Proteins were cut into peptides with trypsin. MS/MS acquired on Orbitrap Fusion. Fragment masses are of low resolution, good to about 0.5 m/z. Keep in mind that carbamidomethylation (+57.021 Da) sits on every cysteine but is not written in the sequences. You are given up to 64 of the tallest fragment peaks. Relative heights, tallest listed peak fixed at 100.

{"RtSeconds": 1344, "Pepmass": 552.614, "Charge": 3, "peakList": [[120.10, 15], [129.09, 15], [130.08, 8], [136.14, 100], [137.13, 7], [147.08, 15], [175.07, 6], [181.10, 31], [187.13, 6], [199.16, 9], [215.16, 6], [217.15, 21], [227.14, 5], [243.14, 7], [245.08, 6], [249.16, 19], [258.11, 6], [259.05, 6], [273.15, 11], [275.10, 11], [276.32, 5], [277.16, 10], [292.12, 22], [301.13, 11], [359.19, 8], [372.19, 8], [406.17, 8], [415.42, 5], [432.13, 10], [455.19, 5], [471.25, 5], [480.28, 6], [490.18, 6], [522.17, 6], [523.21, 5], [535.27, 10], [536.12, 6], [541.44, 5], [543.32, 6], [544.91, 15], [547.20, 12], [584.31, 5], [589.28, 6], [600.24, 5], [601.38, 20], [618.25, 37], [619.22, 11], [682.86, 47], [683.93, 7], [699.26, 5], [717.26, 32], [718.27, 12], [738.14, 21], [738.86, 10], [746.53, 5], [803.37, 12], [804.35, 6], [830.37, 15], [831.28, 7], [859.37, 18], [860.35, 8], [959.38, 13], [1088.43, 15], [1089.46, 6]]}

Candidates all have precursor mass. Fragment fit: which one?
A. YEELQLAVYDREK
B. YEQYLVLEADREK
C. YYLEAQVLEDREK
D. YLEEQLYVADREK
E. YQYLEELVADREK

E, that is, YQYLEELVADREK. Matches (b and y ions) = 8 for A, 11 for B, 5 for C, 11 for D and 18 for E.

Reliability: 99%
Fragment ions: 129.09 y1-H2O, 136.14 imm. Y, 147.08 y1, 258.11 y2-H2O, 259.05 y2-NH3, 275.10 b2-NH3, 292.12 b2, 359.19 y6^2+, 432.13 y3, 455.19 b3, 471.25 y8-H2O^2+, 480.28 y8^2+, 544.91 y9^2+, 547.20 y4, 600.24 y5-H2O, 601.38 y10^2+, 618.25 y5, 619.22 y5 M+1, 682.86 y11^2+, 699.26 y6-H2O, 717.26 y6, 718.27 y6 M+1, 830.37 y7, 831.28 y7 M+1, 959.38 y8, 1088.43 y9, 1089.46 y9 M+1